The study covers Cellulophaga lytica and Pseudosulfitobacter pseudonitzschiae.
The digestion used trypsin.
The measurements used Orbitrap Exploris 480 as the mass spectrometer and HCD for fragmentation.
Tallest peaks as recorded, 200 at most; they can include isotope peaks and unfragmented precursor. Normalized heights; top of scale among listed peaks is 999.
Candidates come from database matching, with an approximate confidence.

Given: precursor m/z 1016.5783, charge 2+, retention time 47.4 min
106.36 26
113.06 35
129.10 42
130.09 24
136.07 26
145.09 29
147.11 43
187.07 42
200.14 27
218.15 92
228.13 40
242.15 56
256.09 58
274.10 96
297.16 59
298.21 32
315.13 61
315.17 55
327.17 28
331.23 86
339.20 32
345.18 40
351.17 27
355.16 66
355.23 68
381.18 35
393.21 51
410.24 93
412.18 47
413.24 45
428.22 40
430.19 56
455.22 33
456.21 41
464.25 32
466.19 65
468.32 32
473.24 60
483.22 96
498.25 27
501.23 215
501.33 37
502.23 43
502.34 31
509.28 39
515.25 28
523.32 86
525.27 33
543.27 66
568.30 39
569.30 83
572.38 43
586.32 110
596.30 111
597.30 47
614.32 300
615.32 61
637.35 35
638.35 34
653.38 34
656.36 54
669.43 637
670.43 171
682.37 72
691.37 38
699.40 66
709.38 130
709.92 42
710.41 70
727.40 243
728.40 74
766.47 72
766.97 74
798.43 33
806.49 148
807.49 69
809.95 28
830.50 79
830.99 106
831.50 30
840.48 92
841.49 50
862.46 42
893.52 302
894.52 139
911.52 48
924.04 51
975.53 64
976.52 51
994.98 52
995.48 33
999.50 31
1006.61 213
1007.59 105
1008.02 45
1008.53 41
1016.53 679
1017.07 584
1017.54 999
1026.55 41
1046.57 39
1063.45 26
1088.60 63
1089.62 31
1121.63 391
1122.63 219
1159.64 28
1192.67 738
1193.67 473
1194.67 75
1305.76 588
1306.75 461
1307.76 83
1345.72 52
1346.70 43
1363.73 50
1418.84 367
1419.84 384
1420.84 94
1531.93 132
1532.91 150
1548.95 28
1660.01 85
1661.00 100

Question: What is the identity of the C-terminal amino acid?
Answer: Lysine [K].

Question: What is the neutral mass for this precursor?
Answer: Computed: 2031.142 Da. Method: (m/z − 1.00728) × 2.

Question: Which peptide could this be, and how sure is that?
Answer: ADSVGALLLADISHPAGLIAK
Estimated confidence: very strong

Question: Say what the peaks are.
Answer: 147.11 (y1), 218.15 (y2), 331.23 (y3), 572.38 (y6), 669.43 (y7), 806.49 (y8), 893.52 (y9), 1006.61 (y10), 1121.63 (y11), 1192.67 (y12), 1305.76 (y13), 653.38 (y13++), 1418.84 (y14), 709.92 (y14++), 1531.93 (y15), 766.47 (y15++), 830.50 (y17++), 187.07 (b2), 274.10 (b3), 430.19 (b5), 501.23 (b6), 614.32 (b7), 727.40 (b8), 840.48 (b9), 911.52 (b10), 1026.55 (b11), 1363.73 (b14), 682.37 (b14++), 129.10 (y1-H2O), 130.09 (y1-NH3), 200.14 (y2-H2O), 256.09 (b3-H2O), 355.16 (b4-H2O), 412.18 (b5-H2O), 483.22 (b6-H2O), 596.30 (b7-H2O), 709.38 (b8-H2O), 1345.72 (b14-H2O), 473.24 (a6), 586.32 (a7), 228.13 (int(VGA)), 242.15 (int(GAL)), 298.21 (int(ALL)), 315.17 (int(SVGA)), 339.20 (int(PAGL)), 355.23 (int(GALL)), 413.24 (int(LLAD)), 523.32 (int(PAGLIA)), 502.23 (b6 isotope), 597.30 (b7-H2O isotope), 615.32 (b7 isotope), 670.43 (y7 isotope), 728.40 (b8 isotope), 807.49 (y8 isotope), 894.52 (y9 isotope), 1122.63 (y11 isotope), 1193.67 (y12 isotope), 1194.67 (y12 2nd isotope), 1306.75 (y13 isotope), 1307.76 (y13 2nd isotope), 1419.84 (y14 isotope), 1420.84 (y14 2nd isotope)

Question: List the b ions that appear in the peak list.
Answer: b2, b3, b5, b6, b7, b8, b9, b10, b11 and b14.

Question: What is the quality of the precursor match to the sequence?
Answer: That is an error of +2.8 ppm, since the calculated m/z is 1016.5755.